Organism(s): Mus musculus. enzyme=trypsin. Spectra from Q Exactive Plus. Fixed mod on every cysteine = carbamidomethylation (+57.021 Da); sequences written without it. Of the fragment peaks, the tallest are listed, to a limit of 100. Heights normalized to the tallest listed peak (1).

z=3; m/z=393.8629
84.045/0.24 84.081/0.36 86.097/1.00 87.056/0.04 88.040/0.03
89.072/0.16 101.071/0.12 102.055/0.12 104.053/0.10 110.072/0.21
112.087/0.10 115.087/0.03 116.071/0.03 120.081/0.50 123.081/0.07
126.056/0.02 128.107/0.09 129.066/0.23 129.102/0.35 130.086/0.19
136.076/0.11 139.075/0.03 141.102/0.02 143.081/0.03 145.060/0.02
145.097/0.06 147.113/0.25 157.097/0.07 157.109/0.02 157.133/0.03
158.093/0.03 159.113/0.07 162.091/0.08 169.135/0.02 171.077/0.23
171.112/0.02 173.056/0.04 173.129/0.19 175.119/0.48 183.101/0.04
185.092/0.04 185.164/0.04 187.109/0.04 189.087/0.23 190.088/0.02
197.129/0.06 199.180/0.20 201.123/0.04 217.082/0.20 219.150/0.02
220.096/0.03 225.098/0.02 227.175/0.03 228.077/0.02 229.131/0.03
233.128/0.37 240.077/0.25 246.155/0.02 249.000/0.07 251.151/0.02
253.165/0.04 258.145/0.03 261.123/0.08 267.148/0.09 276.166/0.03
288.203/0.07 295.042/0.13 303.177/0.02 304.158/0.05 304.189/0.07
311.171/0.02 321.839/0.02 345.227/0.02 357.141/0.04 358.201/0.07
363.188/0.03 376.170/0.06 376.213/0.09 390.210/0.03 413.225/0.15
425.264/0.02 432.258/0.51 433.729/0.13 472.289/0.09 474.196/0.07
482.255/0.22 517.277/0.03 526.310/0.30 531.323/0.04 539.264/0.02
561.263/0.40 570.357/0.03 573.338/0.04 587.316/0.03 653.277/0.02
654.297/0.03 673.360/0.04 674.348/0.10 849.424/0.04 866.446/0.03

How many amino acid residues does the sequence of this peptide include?
10 residues long.

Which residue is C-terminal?
Arginine [R].

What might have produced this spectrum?
TDPSGDYIRR
Match probability: 98%

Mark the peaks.
L/I immonium = 86.097, D immonium = 88.040, R-17 immonium = 112.087, Y immonium = 136.076, y_1-18 = 157.109, y_1-17 = 158.093, y_1 = 175.119, a_2 = 189.087, a_2 isotope = 190.088, b_2 = 217.082, y_4^2+ = 304.189, y_8^3+ = 321.839, int(DPSG) = 357.141, y_6^2+ = 390.210, y_7^2+ = 433.729, y_8^2+ = 482.255, y_7-17 = 849.424, y_7 = 866.446